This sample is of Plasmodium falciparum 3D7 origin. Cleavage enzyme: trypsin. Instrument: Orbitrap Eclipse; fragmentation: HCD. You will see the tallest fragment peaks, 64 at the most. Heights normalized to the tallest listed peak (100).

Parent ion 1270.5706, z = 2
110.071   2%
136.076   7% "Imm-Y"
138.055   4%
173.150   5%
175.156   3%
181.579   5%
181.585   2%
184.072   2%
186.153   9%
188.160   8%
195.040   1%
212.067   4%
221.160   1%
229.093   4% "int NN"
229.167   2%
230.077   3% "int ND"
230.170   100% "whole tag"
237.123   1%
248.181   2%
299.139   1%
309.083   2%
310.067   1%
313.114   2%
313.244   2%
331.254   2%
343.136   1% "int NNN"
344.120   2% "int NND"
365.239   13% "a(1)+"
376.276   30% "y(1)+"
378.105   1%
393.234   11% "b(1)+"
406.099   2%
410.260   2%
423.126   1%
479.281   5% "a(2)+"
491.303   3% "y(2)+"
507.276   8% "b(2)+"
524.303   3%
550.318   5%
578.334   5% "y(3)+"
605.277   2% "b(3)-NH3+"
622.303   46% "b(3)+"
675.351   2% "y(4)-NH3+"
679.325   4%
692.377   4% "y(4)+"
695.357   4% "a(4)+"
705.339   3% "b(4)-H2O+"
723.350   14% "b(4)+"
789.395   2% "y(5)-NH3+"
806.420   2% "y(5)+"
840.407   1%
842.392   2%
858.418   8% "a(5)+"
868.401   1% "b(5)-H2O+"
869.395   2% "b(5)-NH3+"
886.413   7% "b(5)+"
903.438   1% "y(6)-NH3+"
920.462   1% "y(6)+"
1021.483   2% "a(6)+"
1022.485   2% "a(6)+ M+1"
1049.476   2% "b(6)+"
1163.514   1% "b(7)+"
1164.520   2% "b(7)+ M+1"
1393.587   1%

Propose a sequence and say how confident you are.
{"[TMT6plex]-YNDTYYNNDNNNNNSDK[TMT6plex]": "99%"}

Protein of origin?
Tetratricopeptide repeat protein, putative (PF3D7_1241900, Q8I510), residues 469 to 485.

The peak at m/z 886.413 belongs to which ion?
m/z 886.413 represents b(5)+, namely the first 5 residues (YNDTY), charge 1+.

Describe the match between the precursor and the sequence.
The theoretical value, m/z 1270.5699, yields a relative error of +0.5 ppm.

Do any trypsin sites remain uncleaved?
No missed sites.